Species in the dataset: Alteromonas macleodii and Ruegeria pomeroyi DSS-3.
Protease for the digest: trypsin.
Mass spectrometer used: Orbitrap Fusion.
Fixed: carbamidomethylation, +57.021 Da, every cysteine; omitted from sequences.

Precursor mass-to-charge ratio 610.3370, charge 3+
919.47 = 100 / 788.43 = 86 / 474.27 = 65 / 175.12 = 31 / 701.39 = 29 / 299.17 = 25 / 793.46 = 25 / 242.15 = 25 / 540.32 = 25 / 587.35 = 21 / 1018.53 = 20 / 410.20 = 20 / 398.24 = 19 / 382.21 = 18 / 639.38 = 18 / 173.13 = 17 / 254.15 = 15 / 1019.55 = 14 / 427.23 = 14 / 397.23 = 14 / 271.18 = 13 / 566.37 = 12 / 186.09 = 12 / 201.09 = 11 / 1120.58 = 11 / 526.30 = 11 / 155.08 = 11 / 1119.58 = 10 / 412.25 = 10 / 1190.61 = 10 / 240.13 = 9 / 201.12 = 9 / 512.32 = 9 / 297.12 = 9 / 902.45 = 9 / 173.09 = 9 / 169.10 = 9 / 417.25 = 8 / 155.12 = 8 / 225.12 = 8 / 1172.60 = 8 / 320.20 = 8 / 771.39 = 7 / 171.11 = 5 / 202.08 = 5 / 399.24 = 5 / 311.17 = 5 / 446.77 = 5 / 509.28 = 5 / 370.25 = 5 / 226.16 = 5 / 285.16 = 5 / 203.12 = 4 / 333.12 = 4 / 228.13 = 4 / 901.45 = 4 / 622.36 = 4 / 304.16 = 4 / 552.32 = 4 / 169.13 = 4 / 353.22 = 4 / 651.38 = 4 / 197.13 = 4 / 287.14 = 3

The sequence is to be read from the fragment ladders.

The neutral mass calculated from the precursor m/z 610.3370 and charge 3+ is 1827.989 Da.

Beginning at water plus a proton (19.018), read the y ions from the C-terminus:
y1 175.12: +156.10 = R
y2 304.16: +129.04 = E
y3 417.25: +113.09 = L/I
y4 474.27: +57.02 = G
y5 587.35: +113.08 = L/I
y6 701.39: +114.04 = N
y7 788.43: +87.04 = S
y8 919.47: +131.04 = M
y9 1018.53: +99.06 = V
y10 1119.58: +101.05 = T
y11 1190.61: +71.03 = A
From: last y ion; to: whole peptide (MH+); difference: 638.39 = a gap, left open

b ladder (N-terminus first), start = proton (1.007):
b2 242.15: +241.14 = a gap (could be L/I + Q, in either order)
b3 299.17: +57.02 = G
b? 427.23: +128.06 = a gap (could be Q, or A + G, in either order)
b? 540.32: +113.09 = L/I
b? 639.38: +99.06 = V

The steps fix [241.14 Da]G[128.06 Da]LVATVMSNLGLER, where a mass stands for residues that they leave open. Any L could be I.

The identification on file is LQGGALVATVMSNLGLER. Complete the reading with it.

241.14 = LQ (calculated 241.143)
128.06 = GA (calculated 128.059)
Whole peptide: calculated 1827.988 Da, measured 1827.989.

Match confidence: 0.99
Peak annotations: y8 (919.47) | y7 (788.43) | y4 (474.27) | y1 (175.12) | y6 (701.39) | b3 (299.17) | b9-H2O (793.46) | b2 (242.15) | b6 (540.32) | y5 (587.35) | y9 (1018.53) | b5-NH3 (410.20) | NLGL internal (398.24) | b7 (639.38) | TV-CO internal (173.13) | b5 (427.23) | a3 (271.18) | QG internal (186.09) | y10 isotope (1120.58) | AT-H2O internal (155.08) | y10 (1119.58) | y11 (1190.61) | TV internal (201.12) | a6 (512.32) | AT internal (173.09) | y3 (417.25) | b2-NH3 (225.12) | y7-NH3 (771.39) | VA internal (171.11) | SN internal (202.08) | y3-H2O (399.24) | NLG internal (285.16) | MSN internal (333.12) | NL internal (228.13) | y8-H2O (901.45) | b7-NH3 (622.36) | y2 (304.16) | y2-NH3 (287.14)